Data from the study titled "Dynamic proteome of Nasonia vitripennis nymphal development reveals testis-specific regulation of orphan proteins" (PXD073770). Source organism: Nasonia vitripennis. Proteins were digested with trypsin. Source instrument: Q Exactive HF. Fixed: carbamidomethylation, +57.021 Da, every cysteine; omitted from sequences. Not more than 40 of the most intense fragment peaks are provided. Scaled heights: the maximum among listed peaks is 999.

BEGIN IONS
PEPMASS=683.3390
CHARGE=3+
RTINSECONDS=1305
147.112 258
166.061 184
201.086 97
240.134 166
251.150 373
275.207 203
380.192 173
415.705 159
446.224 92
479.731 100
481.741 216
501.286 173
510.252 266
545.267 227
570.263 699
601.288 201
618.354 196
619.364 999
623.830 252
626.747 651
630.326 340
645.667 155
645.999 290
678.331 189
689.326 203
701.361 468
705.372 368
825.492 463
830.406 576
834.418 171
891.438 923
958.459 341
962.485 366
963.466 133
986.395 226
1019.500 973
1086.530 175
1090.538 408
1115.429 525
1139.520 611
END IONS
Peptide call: KQMLEAEQAGAGESDEVKK
Posterior probability: 0.99
Mods: none | Molecular formula: C84H142N24O33S | Precursor mass error: +2.9 ppm | Bond coverage: 13 of 18 | Residues whose order the peaks leave open: K1-L4, D15-V17
Identified fragments: 147.112 [y1 +K], 275.207 [y2 +K], 618.354 [y5 +DEV], 705.372 [y6 +S], 834.418 [y7 +E], 891.438 [y8 +G], 446.224 [y8 2+], 962.485 [y9 +A], 481.741 [y9 2+], 1019.500 [y10 +G], 510.252 [y10 2+], 1090.538 [y11 +A], 501.286 [b4], 251.150 [b4 2+], 630.326 [b5 +E], 701.361 [b6 +A], 830.406 [b7 +E], 415.705 [b7 2+], 958.459 [b8 +Q], 479.731 [b8 2+], 1086.530 [b10 +AG], 601.288 [y12-NH3 2+], 240.134 [b2-NH3], 201.086 [EA internal]